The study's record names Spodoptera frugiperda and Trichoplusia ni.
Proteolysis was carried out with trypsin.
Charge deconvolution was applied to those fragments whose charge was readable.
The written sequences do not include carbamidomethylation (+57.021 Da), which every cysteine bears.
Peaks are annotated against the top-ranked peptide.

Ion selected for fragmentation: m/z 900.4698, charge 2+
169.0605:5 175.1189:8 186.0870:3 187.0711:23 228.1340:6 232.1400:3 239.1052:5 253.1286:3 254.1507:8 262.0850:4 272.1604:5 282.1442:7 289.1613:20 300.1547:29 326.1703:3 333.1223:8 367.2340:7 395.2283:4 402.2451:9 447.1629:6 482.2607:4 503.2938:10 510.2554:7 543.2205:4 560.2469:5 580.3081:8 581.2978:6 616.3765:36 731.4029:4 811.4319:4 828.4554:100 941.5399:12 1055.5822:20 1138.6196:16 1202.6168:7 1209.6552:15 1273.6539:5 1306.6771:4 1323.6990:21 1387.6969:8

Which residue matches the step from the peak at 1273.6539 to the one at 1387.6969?
The separation is 114.0430, consistent with asparagine (N) at residue mass 114.0429.

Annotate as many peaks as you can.
175.1189 y(1), 232.1400 y(2), 289.1613 y(3), 402.2451 y(4), 503.2938 y(5), 616.3765 y(6), 731.4029 y(7), 828.4554 y(8), 941.5399 y(9), 1055.5822 y(10), 1202.6168 y(11), 1273.6539 y(12), 1387.6969 y(13), 187.0711 b(2), 300.1547 b(3), 811.4319 y(8)-NH3, 1138.6196 y(11)-CH4SO, 1209.6552 y(12)-CH4SO, 1323.6990 y(13)-CH4SO, 169.0605 b(2)-H2O, 282.1442 b(3)-H2O, 395.2283 b(4)-H2O, 510.2554 b(5)-NH3, 580.3081 b(6)-H2O, 581.2978 b(6)-NH3, 272.1604 a(3), 186.0870 internal-NA, 228.1340 internal-IN, 262.0850 internal-M(ox)N, 326.1703 internal-IPD, 333.1223 internal-NAM(ox), 447.1629 internal-NAM(ox)N

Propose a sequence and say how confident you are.
EGLINAM(ox)NIPDLTIGGR
Confidence in the match: very strong, 99%

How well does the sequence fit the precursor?
Theoretical m/z 900.4696; mass error +0.2 ppm.

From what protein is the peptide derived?
Eukaryotic translation initiation factor 4B (LOC118270046, A0A9R0D660, Spodoptera frugiperda), residues 134 to 150 (other genes whose proteins hold it: 2).

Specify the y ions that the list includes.
y1, y2, y3, y4, y5, y6, y7, y8, y9, y10, y11, y12 and y13.

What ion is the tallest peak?
m/z 828.4554 is assigned as y(8), that is, the last 8 residues (PDLTIGGR), charge 1+.